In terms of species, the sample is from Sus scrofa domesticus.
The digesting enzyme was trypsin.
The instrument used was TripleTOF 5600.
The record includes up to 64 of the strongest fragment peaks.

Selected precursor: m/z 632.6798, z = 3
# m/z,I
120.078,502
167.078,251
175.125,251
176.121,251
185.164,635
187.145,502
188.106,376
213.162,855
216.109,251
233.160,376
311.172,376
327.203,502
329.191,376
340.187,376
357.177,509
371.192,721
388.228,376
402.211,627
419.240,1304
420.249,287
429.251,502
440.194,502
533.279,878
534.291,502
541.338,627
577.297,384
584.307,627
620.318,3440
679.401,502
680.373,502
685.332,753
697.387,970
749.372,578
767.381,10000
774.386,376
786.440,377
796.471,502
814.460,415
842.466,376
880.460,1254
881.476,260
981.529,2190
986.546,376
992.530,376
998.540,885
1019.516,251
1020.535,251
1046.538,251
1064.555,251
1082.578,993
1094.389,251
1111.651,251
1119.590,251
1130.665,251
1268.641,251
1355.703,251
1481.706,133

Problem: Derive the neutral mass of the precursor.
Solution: The value is 1895.018 Da, the product of (m/z − 1.00728) and 3.

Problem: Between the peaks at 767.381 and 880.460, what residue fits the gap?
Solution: Taking the difference yields 113.079, in agreement with leucine or isoleucine (L/I), residue mass 113.084.

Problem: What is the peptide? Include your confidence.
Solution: LVNTLSSVTTLFSNPFR
How sure: 0.99

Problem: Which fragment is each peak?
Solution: 419.24: y3, 533.28: y4, 620.32: y5, 767.38: y6, 880.46: y7, 981.53: y8, 1082.58: y9, 1268.64: y11, 1355.70: y12, 213.16: b2, 327.20: b3, 541.34: b5, 814.46: b8, 402.21: y3-NH3, 749.37: y6-H2O, 1064.56: y9-H2O, 697.39: b7-H2O, 796.47: b8-H2O, 998.54: b10-H2O, 1111.65: b11-H2O, 185.16: a2, 120.08: F immonium

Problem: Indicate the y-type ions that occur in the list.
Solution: y3, y4, y5, y6, y7, y8, y9, y11 and y12.